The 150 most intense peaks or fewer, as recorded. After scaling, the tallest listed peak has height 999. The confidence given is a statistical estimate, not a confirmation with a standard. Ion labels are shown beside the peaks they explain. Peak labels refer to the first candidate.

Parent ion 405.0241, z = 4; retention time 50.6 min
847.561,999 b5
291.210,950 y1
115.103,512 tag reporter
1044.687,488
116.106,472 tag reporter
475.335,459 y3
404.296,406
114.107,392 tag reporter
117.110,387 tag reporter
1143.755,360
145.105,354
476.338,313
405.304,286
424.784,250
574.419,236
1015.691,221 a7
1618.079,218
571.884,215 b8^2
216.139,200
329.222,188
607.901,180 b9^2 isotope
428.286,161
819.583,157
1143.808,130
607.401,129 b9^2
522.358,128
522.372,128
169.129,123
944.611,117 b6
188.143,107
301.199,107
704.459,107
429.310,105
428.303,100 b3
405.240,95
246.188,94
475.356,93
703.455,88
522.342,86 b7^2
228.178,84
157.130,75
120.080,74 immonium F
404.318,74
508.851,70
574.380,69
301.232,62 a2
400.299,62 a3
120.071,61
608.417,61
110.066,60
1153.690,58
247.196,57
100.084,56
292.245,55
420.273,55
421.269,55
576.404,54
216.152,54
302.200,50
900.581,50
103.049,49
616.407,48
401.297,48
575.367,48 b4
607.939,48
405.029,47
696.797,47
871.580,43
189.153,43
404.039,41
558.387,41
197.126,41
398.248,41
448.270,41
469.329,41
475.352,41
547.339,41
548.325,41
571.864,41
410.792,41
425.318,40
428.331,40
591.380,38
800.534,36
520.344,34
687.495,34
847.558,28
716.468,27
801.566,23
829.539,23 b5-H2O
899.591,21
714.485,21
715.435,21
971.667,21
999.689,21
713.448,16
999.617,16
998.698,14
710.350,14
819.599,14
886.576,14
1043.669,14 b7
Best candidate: (itraq4)-ALVFK(itraq4)PVVAIK(itraq4)
Chance of being right: 98%
Other contenders: none found
Modified residues: an iTRAQ 4-plex tag on the N-terminus, an iTRAQ 4-plex tag on K5 and an iTRAQ 4-plex tag on K11
Elemental formula: C71[13C]9H137N16[15N]3O15
Precursor error: -5.0 ppm
Intensity explained: 43%
Bond coverage: 8 of 10

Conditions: The biological source of the sample is Arabidopsis thaliana. Experimental condition: material: root; fraction: SCX fraction 48. Digested with trypsin. The instrument was TripleTOF 5600.